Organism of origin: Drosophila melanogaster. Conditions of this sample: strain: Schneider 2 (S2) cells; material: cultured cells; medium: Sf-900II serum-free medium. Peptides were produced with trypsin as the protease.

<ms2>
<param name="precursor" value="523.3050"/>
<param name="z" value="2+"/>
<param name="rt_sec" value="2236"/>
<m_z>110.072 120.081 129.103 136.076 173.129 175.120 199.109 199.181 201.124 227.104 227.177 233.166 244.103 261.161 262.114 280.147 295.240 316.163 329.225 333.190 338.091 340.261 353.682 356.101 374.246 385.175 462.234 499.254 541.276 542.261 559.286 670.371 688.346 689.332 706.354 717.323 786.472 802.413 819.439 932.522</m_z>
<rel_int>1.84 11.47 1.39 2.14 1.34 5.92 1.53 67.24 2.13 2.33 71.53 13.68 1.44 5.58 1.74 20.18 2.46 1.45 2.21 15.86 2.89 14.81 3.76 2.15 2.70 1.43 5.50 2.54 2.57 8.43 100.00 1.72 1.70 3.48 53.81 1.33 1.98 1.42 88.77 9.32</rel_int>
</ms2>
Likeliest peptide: LLLFPEGTR (99%)
Modifications: none
Chemical formula: C49H80N12O13
Theoretical neutral mass: 1044.5968 Da
Intensity explained: 95%
Backbone bonds with an ion: 7 of 8
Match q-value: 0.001
Protein: 1-acyl-sn-glycerol-3-phosphate acyltransferase (Agpat2, Q8T9K7)
Location: 167-175
Organism: Drosophila melanogaster
Observed mass: 1044.595 Da
Order not fixed by the main ion series: G7-T8
Peak annotations: imm. F (120.081), y1 (175.120), int PE-CO (199.109), a2 (199.181), int PE (227.104), b2 (227.177), int LF-CO (233.166), int LF (261.161), y5^2+ (280.147), y3-NH3 (316.163), y3 (333.190), b3 (340.261), y6^2+ (353.682), int LLF (374.246), int PEGT (385.175), y4 (462.234), y5-H2O (541.276), y5-NH3 (542.261), y5 (559.286), y6-H2O (688.346), y6-NH3 (689.332), y6 (706.354), y7-NH3 (802.413), y7 (819.439), y8 (932.522)